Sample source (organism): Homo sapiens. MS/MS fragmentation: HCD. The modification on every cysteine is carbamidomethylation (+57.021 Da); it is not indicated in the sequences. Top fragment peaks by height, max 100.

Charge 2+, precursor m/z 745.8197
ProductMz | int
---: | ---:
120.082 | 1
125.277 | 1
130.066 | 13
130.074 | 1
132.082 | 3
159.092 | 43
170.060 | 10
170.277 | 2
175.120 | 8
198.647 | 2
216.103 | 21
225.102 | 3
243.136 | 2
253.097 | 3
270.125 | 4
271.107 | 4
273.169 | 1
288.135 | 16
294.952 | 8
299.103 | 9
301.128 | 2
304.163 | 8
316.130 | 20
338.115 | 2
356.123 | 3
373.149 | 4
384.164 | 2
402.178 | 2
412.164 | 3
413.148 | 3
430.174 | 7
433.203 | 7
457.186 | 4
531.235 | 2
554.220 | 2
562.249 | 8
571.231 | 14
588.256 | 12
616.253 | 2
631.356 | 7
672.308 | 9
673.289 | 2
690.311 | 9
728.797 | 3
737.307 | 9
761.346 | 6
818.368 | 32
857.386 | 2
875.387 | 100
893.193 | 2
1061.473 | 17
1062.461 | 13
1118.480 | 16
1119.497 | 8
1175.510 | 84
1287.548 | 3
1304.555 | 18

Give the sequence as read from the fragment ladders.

The precursor at m/z 745.8197 with charge 2+ has a neutral mass of 1489.625 Da.

Stepping through the y ions from the C-terminus, beginning from water plus a proton (19.018):
y1 175.120: +156.102 = R
y2 304.163: +129.043 = E
y3 433.203: +129.040 = E
y4 562.249: +129.046 = E
y5 690.311: +128.062 = Q
y6 761.346: +71.035 = A
y7 818.368: +57.022 = G
y8 875.387: +57.019 = G
y9 1061.473: +186.086 = W
y10 1118.480: +57.007 = G
y11 1175.510: +57.030 = G
y12 1304.555: +129.045 = E
Step from the last y ion to MH+: 186.08 = W

b ladder (N-terminus first), start = proton (1.007):
b2 316.130: +315.123 = possibly E + W
b3 373.149: +57.019 = G
b4 430.174: +57.025 = G
b5 616.253: +186.079 = W

Matched peptide: WEGGWGGAQEEER. Calculated mass: 1489.622 Da.

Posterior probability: 0.99
Interpreted peaks: [(159.092, "immonium W"), (175.120, "y1"), (288.135, "a2"), (301.128, "int GGW"), (304.163, "y2"), (316.130, "b2"), (373.149, "b3"), (402.178, "a4"), (412.164, "b4-H2O"), (430.174, "b4"), (433.203, "y3"), (531.235, "y9^2"), (562.249, "y4"), (588.256, "y11^2"), (616.253, "b5"), (673.289, "y5-NH3"), (690.311, "y5"), (737.307, "prec-NH3^2"), (761.346, "y6"), (818.368, "y7"), (857.386, "y8-H2O"), (875.387, "y8"), (1061.473, "y9"), (1118.480, "y10"), (1175.510, "y11"), (1304.555, "y12")]